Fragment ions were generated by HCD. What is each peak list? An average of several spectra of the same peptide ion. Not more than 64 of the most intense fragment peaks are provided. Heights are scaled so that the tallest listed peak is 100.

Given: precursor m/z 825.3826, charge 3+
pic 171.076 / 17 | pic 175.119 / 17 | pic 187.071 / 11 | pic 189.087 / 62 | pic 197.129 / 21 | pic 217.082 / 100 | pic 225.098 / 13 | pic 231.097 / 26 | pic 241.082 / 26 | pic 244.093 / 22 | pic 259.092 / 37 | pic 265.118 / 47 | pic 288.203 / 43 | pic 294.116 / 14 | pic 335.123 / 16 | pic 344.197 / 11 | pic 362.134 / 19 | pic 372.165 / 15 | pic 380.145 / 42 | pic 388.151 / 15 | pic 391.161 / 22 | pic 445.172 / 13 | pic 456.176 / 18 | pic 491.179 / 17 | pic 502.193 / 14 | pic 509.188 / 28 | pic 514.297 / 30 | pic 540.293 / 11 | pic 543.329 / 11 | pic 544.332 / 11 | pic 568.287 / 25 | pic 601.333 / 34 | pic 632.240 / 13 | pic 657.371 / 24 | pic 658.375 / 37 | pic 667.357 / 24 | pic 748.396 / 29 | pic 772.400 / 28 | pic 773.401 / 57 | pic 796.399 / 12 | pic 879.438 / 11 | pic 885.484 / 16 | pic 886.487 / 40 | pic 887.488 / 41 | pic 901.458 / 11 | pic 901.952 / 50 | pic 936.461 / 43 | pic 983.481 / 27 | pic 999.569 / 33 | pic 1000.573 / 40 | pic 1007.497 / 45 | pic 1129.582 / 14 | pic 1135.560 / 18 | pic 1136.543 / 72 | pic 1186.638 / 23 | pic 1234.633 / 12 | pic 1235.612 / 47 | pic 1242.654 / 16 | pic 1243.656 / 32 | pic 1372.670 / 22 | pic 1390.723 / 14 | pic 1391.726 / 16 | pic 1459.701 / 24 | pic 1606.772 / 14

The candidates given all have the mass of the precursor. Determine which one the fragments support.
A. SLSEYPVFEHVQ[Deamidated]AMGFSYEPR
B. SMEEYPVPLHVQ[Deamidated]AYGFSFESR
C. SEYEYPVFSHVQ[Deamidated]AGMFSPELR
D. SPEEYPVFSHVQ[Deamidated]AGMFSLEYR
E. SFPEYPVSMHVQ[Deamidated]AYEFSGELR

Candidate C: SEYEYPVFSHVQ[Deamidated]AGMFSPELR.

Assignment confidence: almost certain, 99%
Peak assignments:
- 217.082: b(2)
- 1136.543: y(10)
- 189.087: a(2)
- 901.952: y(16)++
- 1235.612: y(11)
- 1007.497: y(9)
- 288.203: y(2)
- 936.461: y(8)
- 380.145: b(3)
- 601.333: y(5)
- 514.297: y(4)
- 748.396: y(6)
- 509.188: b(4)
- 983.481: y(17)++
- 568.287: PVFSH internal
- 667.357: PVFSHV internal
- 1459.701: y(13)
- 1372.670: y(12)
- 197.129: PV internal
- 362.134: b(3)-H2O
- 456.176: YEY internal
- 175.119: y(1)
- 491.179: b(4)-H2O
- 372.165: FSH internal
- 1606.772: y(14)
- 225.098: SH internal
- 344.197: PVF internal
- 879.438: y(7)